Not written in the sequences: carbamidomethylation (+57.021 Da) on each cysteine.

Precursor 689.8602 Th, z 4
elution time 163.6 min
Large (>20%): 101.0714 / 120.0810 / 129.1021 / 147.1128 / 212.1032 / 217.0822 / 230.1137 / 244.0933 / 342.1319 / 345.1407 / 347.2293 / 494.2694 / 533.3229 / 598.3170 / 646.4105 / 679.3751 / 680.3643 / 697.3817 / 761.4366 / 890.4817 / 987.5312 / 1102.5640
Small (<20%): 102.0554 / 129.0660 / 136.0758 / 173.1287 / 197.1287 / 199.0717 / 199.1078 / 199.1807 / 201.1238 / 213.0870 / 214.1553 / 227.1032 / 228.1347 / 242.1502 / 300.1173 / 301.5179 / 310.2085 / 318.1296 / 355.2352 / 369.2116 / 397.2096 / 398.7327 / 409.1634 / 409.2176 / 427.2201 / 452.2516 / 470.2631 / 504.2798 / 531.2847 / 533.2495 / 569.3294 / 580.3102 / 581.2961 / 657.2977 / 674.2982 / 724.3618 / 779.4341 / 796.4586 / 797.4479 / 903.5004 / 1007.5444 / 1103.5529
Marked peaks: 147.1128 y1 +K; 347.2293 y3 +TV; 533.3229 y5 +SV; 646.4105 y6 +I; 761.4366 y7 +D; 890.4817 y8 +E; 987.5312 y9 +P; 494.2694 y9²⁺; 1102.5640 y10 +D; 242.1502 b2 +QL; 355.2352 b3 +I; 470.2631 b4 +D; 598.3170 b5 +Q; 697.3817 b6 +V; 796.4586 b7 +V; 129.1021 y1-H2O; 452.2516 b4-H2O; 580.3102 b5-H2O; 581.2961 b5-NH3; 679.3751 b6-H2O; 680.3643 b6-NH3; 779.4341 b7-NH3; 1007.5444 b9-H2O; 101.0714 a1; 214.1553 a2; 173.1287 int LS-CO; 199.0717 int SE-H2O; 199.1078 int PE-CO; 201.1238 int LS; 212.1032 int QT-H2O; 213.0870 int DP; 217.0822 int SE; 227.1032 int PE; 228.1347 int QV; 230.1137 int QT; 244.0933 int DQ; 300.1173 int SET-H2O; 318.1296 int SET; 342.1319 int DPE; 345.1407 int TQD; 102.0554 imm E
Best candidate: QLIDQVVQTALSETQDPEDISVTVK (99%)
PTMs: none
Formula: C118H198N30O45
Calculated mass: 2755.4127 Da
Error: -0.4 ppm
Backbone bonds with an ion: 14 of 24
Source protein: Clathrin heavy chain (DPMN_010657, A0A9D4N2J7)
Protein positions: 271-295
Precursor neutral mass: 2755.412 Da

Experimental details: The sample was sourced from Dreissena rostriformis bugensis. The sample: material: digestive gland. Protein cleavage by trypsin. Which instrument? Q Exactive HF-X.